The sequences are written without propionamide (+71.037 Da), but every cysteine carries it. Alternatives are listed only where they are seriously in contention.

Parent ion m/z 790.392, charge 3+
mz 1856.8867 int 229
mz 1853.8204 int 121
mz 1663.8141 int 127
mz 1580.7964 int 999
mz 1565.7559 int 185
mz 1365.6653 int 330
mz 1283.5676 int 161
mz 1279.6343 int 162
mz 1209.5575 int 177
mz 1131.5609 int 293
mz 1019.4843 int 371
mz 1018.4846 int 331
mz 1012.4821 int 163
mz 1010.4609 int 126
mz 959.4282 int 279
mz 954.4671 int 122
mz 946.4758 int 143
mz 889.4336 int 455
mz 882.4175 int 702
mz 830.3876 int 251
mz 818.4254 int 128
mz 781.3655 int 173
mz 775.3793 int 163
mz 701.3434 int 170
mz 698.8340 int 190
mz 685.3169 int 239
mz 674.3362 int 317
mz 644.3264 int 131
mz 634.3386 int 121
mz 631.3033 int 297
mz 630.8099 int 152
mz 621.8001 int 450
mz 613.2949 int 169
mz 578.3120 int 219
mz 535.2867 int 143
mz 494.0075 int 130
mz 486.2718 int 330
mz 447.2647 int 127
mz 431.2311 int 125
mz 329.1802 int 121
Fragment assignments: int TVQ = 329.18; y4-NH3 = 486.27; b11-H2O(2+) = 621.80; b11(2+) = 630.81; y5 = 634.34; b6 = 701.34; y6 = 781.37; b7 = 830.39; y7 = 882.42; y8-CH4SO = 946.48; y16-NH3(2+) = 954.47; b8 = 959.43; y8 = 1010.46; y17-H2O(2+) = 1018.48
Ranking:
1. DSLEKQEESITVQTM[+15.9949]MNTLR (confidence 0.80)
2. DSLEKQEESITVQTMM[+15.9949]NTLR (confidence 0.10)
Source protein: Secernin-1 (SCRN1, Q12765)
Organism: Homo sapiens

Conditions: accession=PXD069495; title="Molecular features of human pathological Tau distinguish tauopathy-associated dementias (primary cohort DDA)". The sample under study is from Homo sapiens. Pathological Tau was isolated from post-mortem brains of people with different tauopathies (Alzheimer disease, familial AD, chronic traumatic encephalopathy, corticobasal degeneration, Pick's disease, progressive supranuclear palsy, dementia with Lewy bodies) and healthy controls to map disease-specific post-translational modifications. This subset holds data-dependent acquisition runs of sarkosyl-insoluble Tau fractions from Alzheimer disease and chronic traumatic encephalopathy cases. Enzyme: trypsin. Data were collected on timsTOF Pro.